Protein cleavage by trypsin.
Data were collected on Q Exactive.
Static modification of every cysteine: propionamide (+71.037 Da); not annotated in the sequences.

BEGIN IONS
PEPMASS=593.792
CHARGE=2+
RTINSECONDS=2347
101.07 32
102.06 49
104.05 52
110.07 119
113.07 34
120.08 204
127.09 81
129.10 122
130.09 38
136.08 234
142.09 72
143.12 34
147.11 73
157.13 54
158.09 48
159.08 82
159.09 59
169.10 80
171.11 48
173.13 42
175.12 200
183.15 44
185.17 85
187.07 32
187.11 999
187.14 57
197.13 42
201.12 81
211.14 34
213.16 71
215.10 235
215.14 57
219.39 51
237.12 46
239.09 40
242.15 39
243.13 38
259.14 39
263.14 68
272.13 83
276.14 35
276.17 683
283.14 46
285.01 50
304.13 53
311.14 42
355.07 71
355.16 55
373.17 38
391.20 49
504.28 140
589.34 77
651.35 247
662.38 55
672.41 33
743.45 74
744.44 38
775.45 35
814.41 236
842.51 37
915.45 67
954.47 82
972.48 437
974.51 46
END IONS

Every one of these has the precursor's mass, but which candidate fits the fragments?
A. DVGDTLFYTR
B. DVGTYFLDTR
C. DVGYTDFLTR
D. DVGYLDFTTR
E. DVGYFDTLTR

DVGTYFLDTR, listed as B.

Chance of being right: 0.99
Fragment matches: {"187.11": "a2", "276.17": "y2", "972.48": "y8", "651.35": "y5", "814.41": "y6", "215.10": "b2", "136.08": "imm. Y", "120.08": "imm. F", "175.12": "y1", "504.28": "y4", "272.13": "b3", "159.08": "internal GT", "954.47": "y8-H2O", "915.45": "y7", "355.16": "b4-H2O", "391.20": "y3", "158.09": "y1-NH3", "283.14": "internal YF-CO", "311.14": "internal YF", "259.14": "y2-NH3", "373.17": "b4"}